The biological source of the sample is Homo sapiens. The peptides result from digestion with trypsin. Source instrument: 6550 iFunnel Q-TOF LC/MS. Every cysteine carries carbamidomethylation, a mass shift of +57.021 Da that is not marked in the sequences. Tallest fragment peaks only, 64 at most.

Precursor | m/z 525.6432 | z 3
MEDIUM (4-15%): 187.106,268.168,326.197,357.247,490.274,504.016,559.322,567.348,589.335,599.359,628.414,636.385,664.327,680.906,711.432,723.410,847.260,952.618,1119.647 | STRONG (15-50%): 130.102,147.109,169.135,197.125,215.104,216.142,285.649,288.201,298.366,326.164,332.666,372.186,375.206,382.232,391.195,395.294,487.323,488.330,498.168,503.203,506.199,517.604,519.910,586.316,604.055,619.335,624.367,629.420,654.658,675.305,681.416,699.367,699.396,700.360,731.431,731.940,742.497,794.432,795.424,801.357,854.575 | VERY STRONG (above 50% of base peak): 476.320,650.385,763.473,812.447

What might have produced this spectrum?
[Acetyl]-ATLKDQLIYNLLK (99%)

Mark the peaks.
  487.323 y_4
  650.385 y_5
  763.473 y_6
  382.232 y_6++
  1119.647 y_9
  624.367 y_10++
  680.906 y_11++
  731.431 y_12++
  215.104 b_2
  699.367 b_6
  812.447 b_7
  794.432 b_7-H2O
  795.424 b_7-NH3
  187.106 a_2
  372.186 internal KDQ
  391.195 internal IYN